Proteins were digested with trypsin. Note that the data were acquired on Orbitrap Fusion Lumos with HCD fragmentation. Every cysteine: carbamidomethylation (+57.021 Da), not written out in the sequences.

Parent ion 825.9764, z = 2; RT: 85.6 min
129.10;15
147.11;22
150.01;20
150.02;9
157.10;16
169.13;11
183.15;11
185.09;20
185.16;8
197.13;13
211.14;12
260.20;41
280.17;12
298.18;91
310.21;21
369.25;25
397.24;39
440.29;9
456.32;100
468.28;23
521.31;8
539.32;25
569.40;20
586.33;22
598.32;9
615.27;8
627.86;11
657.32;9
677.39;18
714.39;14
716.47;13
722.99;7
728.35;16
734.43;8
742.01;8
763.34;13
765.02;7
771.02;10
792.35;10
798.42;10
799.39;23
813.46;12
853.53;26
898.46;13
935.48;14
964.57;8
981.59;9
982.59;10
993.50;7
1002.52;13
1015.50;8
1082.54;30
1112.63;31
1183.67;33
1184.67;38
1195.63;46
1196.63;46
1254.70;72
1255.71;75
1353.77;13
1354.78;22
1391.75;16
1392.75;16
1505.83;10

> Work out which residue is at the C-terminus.
The residue is lysine (K).

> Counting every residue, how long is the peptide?
Residues: 15.

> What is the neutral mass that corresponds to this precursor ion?
The m/z less the proton mass (1.00728), all multiplied by 2, is 1649.938 Da.

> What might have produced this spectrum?
SPLVAAMQHFLPVLK, 0.99

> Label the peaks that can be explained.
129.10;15 [y1-H2O]
147.11;22 [y1]
150.01;20 [n/a]
150.02;9 [n/a]
157.10;16 [a2]
169.13;11 [int(PV-CO)]
183.15;11 [int(PL-CO)]
185.09;20 [b2]
185.16;8 [n/a]
197.13;13 [int(PV)]
211.14;12 [int(PL)]
260.20;41 [y2]
280.17;12 [b3-H2O]
298.18;91 [b3]
310.21;21 [int(PLV)]
369.25;25 [a4]
397.24;39 [b4]
440.29;9 [a5]
456.32;100 [y4]
468.28;23 [b5]
521.31;8 [b6-H2O]
539.32;25 [b6]
569.40;20 [y5]
586.33;22 [n/a]
598.32;9 [b11(2+)]
615.27;8 [n/a]
627.86;11 [y11(2+)]
657.32;9 [n/a]
677.39;18 [y12(2+)]
714.39;14 [n/a]
716.47;13 [y6]
722.99;7 [n/a]
728.35;16 [n/a]
734.43;8 [n/a]
742.01;8 [n/a]
763.34;13 [n/a]
765.02;7 [n/a]
771.02;10 [n/a]
792.35;10 [n/a]
798.42;10 [b8]
799.39;23 [n/a]
813.46;12 [n/a]
853.53;26 [y7]
898.46;13 [n/a]
935.48;14 [b9]
964.57;8 [y8-NH3]
981.59;9 [y8]
982.59;10 [y8 13C]
993.50;7 [n/a]
1002.52;13 [n/a]
1015.50;8 [n/a]
1082.54;30 [b10]
1112.63;31 [y9]
1183.67;33 [y10]
1184.67;38 [y10 13C]
1195.63;46 [b11]
1196.63;46 [b11 13C]
1254.70;72 [y11]
1255.71;75 [y11 13C]
1353.77;13 [y12]
1354.78;22 [n/a]
1391.75;16 [b13]
1392.75;16 [b13 13C]
1505.83;10 [n/a]

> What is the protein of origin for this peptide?
Importin-7 (IPO7, O95373), residues 168 to 182.